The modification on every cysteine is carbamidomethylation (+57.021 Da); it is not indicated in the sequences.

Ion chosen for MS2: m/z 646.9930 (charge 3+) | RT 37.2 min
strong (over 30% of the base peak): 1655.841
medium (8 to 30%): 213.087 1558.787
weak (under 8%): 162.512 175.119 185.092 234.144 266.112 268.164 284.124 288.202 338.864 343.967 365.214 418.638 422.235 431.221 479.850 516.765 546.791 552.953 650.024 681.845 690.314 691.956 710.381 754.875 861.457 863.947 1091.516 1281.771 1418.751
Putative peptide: DPAPPVATVTESKPDAESK
Certainty: very likely, 90%
Chemical formula: C83H135N21O32; Precursor error: -0.5 ppm; Backbone bonds with an ion: 7 of 18; Order not shown by the fragments: D1-P2, P5-V6, A7-V9, T10-E11, S12-E17, S18-K19
Interpreted peaks: {"y2": 234.144, "y8++": 431.221, "y10": 1091.516, "y13++": 681.845, "y15": 1558.787, "y16": 1655.841, "y17++": 863.947, "b2": 213.087, "b3": 284.124, "b3-H2O": 266.112, "a2": 185.092, "int. PVA": 268.164}

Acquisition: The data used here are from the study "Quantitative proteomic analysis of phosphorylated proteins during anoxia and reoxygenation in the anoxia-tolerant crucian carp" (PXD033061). The origin of the sample is Carassius carassius. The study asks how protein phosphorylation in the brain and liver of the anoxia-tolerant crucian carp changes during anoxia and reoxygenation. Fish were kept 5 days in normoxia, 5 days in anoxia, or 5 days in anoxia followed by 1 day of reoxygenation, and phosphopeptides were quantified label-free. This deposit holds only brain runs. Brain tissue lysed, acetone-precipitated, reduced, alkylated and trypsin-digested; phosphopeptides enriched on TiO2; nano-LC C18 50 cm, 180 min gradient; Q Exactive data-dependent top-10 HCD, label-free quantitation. Recorded for this sample: material: brain; extract: phosphopeptides (TiO2 enrichment). Cleavage enzyme: trypsin. Spectrometer: Q Exactive.